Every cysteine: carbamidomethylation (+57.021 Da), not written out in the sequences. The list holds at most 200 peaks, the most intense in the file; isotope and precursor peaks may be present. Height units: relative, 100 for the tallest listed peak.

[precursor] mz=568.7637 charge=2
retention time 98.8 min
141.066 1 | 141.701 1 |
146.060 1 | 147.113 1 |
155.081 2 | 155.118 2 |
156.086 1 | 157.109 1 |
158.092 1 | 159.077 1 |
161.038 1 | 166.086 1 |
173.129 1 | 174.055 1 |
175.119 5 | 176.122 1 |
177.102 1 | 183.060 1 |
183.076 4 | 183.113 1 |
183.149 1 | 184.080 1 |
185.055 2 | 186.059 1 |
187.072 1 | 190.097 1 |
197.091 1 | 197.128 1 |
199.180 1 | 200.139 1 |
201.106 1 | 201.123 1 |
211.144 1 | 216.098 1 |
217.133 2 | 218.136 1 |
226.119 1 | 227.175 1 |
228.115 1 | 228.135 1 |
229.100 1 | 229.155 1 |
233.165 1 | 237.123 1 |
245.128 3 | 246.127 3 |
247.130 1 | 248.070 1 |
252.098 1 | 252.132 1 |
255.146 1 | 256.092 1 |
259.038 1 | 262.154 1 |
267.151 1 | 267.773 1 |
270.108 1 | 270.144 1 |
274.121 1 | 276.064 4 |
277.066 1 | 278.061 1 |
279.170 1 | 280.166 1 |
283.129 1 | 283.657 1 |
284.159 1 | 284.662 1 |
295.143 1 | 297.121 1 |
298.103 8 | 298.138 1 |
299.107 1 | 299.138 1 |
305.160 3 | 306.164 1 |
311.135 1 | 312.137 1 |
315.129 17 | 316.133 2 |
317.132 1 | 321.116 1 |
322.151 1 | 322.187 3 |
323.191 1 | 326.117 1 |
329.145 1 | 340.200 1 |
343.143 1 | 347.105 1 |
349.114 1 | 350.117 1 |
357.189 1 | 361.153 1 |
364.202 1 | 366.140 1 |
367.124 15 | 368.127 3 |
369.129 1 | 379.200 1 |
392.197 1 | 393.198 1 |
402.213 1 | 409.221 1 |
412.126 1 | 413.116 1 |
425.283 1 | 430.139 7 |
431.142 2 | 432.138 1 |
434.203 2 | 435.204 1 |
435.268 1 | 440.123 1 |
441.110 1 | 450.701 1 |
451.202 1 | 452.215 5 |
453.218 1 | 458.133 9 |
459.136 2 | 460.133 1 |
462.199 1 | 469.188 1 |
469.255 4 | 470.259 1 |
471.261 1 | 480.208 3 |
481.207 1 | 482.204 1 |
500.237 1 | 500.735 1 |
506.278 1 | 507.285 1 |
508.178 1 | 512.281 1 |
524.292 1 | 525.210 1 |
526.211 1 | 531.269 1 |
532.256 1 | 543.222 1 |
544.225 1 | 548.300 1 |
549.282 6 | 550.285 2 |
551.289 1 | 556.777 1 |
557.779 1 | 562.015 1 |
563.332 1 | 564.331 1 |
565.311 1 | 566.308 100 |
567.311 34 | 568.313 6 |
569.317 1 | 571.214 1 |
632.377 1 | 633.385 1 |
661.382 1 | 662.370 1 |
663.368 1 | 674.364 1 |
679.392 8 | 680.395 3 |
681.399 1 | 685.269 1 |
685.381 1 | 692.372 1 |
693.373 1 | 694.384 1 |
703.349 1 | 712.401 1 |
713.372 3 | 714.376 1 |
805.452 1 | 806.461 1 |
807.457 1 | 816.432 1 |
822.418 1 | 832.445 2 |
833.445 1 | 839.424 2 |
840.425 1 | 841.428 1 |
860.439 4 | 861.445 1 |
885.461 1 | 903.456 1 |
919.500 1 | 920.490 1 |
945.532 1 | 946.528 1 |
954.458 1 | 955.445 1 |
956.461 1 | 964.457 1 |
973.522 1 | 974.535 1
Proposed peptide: [Gln->pyro-Glu]-QADCIPFFR (prob. 99%)
Modified residues: cyclisation to pyroglutamate on the N-terminus | Monoisotopic mass: 1135.5121 Da | Mass error: +0.7 ppm | Matched intensity: 71% | Bonds covered: 7 of 8 | From protein: Myeloperoxidase (MPO, P05164) | Residues: 306-314 | Species: Homo sapiens | Order not fixed by the main ion series: Q1-A2
Fragment matches: a(2) = 155.081, a(2) iso1 = 156.086, y(1)-H2O = 157.109, y(1)-NH3 = 158.092, internal-AD-CO = 159.077, y(1) = 175.119, y(1) iso1 = 176.122, b(2) = 183.076, internal-IP-CO = 183.149, b(2) iso1 = 184.080, internal-AD = 187.072, internal-IP = 211.144, internal-PF-CO = 217.133, internal-PF-CO iso1 = 218.136, internal-PF = 245.128, internal-CI-CO = 246.127, internal-CI-CO iso1 = 247.130, internal-DC-CO = 248.070, internal-FF-CO = 267.151, a(3) = 270.108, internal-CI = 274.121, internal-DC = 276.064, internal-DC iso1 = 277.066, y(4)^2+ = 283.657, y(4)^2+ iso1 = 284.159, y(4)^2+ iso2 = 284.662, internal-FF = 295.143, b(3) = 298.103, b(3) iso1 = 299.107, y(2)-NH3 = 305.160, y(2)-NH3 iso1 = 306.164, y(2) = 322.187, y(2) iso1 = 323.191, y(5)^2+ = 340.200, internal-PFF = 392.197, internal-PFF iso1 = 393.198, a(4) = 430.139, a(4) iso1 = 431.142, b(4)-H2O = 440.123, b(4)-NH3 = 441.110, b(4) = 458.133, b(4) iso1 = 459.136, y(3) = 469.255, y(3) iso1 = 470.259, y(3) iso2 = 471.261, a(5) = 543.222, a(5) iso1 = 544.225, y(4)-H2O = 548.300, y(4)-NH3 = 549.282, y(4)-NH3 iso1 = 550.285, y(4)-NH3 iso2 = 551.289, y(4) = 566.308, y(4) iso1 = 567.311, y(4) iso2 = 568.313, y(4) iso3 = 569.317, b(5) = 571.214, y(5)-NH3 = 662.370, y(5)-NH3 iso1 = 663.368, y(5) = 679.392, y(5) iso1 = 680.395, y(5) iso2 = 681.399, y(6) = 839.424, y(6) iso1 = 840.425, y(6) iso2 = 841.428

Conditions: The origin of the sample is Homo sapiens. Recorded for this sample: strain: NB4; material: cells; medium: RPMI-1640; method: label-free nanoLC-MS/MS, Q Exactive, Top10 HCD. The spectra were recorded with HCD fragmentation.